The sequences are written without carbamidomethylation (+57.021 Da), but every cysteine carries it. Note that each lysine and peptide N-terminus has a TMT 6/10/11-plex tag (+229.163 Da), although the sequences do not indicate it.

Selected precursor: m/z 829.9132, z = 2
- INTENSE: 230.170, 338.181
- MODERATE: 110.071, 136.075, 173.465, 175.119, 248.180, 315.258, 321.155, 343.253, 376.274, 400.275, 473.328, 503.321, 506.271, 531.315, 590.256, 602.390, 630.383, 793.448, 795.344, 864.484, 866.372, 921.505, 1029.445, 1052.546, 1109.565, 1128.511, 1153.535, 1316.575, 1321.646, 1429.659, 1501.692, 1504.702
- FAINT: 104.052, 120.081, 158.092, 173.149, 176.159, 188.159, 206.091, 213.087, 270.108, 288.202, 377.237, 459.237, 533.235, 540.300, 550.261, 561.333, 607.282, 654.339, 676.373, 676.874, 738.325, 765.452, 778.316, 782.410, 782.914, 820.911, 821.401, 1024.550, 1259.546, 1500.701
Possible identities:
1) IGMVYAGMGPDYR [0.99]
Modifications: only the fixed ones | Formula: C71[13C]4H116N17[15N]O20S2 | Cleavages seen: 11 of 12 | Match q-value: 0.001 | Cleavage: one end was not made by the enzyme
Peak assignments: y2 338.18; cleaved tag 230.17; y12 1316.58; b11 1321.65; b4 630.38; b3 531.32; b7 921.51; y1 175.12; b5 793.45; a1 315.26; b1 343.25; y9 1029.45; b6 864.48; b8 1052.55; b2 400.28; b9 1109.57; imm(Y) 136.08; y10 1128.51; a3 503.32; y8 866.37; a4 602.39; y2-NH3 321.16; y7 795.34; y5-NH3 590.26; internal GPD 270.11; y4-NH3 533.24; a8 1024.55; y5 607.28; y11 1259.55; a5 765.45; y1-NH3 158.09; y7-NH3 778.32; internal PD 213.09; y4 550.26; precursor-NH3++ 821.40; y6 738.33; precursor-H2O++ 820.91; imm(M) 104.05

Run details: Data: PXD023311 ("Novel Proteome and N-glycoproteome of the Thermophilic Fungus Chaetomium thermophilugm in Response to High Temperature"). Organism: Thermochaetoides thermophila. The sample: strain: CGMCC 3.17990; material: mycelium; medium: CCM medium; time: 3 days growth; temperature: 30, 50 and 55 °C mixed in one TMT set; fraction: 1. The proteins had been digested by trypsin. Spectra were recorded on Q Exactive Plus using HCD fragmentation.